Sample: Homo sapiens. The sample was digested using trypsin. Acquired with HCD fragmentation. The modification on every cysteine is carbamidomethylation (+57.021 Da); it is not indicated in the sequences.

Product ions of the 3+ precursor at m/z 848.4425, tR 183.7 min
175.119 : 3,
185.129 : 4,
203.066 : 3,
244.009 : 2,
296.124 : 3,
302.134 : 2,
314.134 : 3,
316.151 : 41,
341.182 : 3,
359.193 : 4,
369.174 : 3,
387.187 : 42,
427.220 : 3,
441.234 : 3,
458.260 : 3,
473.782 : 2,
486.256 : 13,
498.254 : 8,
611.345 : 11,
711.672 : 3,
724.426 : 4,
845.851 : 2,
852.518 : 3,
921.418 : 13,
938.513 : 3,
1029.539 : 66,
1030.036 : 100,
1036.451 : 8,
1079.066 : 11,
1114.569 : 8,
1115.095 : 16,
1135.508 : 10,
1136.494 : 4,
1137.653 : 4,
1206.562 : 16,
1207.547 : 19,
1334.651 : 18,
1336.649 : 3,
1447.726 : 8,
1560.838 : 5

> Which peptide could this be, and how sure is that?
#1 SDLAVPSELALLKAVDTWSWGER [99%]

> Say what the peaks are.
mz,ion
175.119,y1
185.129,internal-LA
203.066,b2
296.124,internal-PSE-18
314.134,internal-PSE
316.151,b3
359.193,a4
369.174,b4-18
387.187,b4
427.220,internal-PSEL
458.260,a5
486.256,b5
498.254,internal-PSELA
921.418,y7
1029.539,y18(2+)
1030.036,y18(2+) 13C
1036.451,y8
1079.066,y19(2+)
1114.569,y20(2+)
1135.508,y9
1206.562,y10
1334.651,y11
1447.726,y12
1560.838,y13

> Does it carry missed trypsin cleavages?
1 in total, after K13.

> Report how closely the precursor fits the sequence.
Calculated m/z 848.4429 implies an error of -0.4 ppm.

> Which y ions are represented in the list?
y1, y7, y8, y9, y10, y11, y12, y13, y18, y19 and y20.